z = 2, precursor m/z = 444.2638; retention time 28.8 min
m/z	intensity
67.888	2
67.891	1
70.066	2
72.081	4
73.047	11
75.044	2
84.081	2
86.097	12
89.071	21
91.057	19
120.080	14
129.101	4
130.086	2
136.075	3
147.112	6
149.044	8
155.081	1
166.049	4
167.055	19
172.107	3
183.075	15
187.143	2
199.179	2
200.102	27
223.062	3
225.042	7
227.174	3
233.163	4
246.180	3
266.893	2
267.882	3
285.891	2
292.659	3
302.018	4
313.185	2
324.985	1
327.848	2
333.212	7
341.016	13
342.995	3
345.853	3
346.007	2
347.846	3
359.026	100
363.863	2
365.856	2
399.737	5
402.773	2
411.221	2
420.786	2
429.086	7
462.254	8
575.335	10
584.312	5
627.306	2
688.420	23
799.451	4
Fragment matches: imm(V) at 72.081 | imm(K-NH3) at 84.081 | imm(L/I) at 86.097 | y1-H2O at 129.101 | y1-NH3 at 130.086 | y1 at 147.112 | a2 at 172.107 | b2-NH3 at 183.075 | b2 at 200.102 | y2 at 246.180 | b3 at 313.185 | y3 at 333.212 | y7-H2O²⁺ at 399.737 | y4 at 462.254 | y5 at 575.335 | y6 at 688.420 | y7-NH3 at 799.451
Assignment: AQLLESVK
Confidence: 0.99
Mods: none
Chemical formula: C39H70N10O13
Calculated monoisotopic mass: 886.5124 Da
Share of listed intensity explained: 32%
Backbone bonds with an ion: 6 of 7
Source protein: Nucleolar GTP-binding protein 1 (NOG1, Q02892)
Protein's organism: Saccharomyces cerevisiae

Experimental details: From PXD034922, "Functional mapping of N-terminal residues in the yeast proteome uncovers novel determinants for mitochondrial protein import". Sample origin: Saccharomyces cerevisiae. The sample: strain: BY4741; material: cells; genotype: NAT3-protein A tagged; treatment: bait Nat3p (NatB); extract: IgG affinity purification of translating ribosomes (sel-TRAP). The protease here was trypsin. Acquisition details: instrument Q Exactive, fragmentation HCD.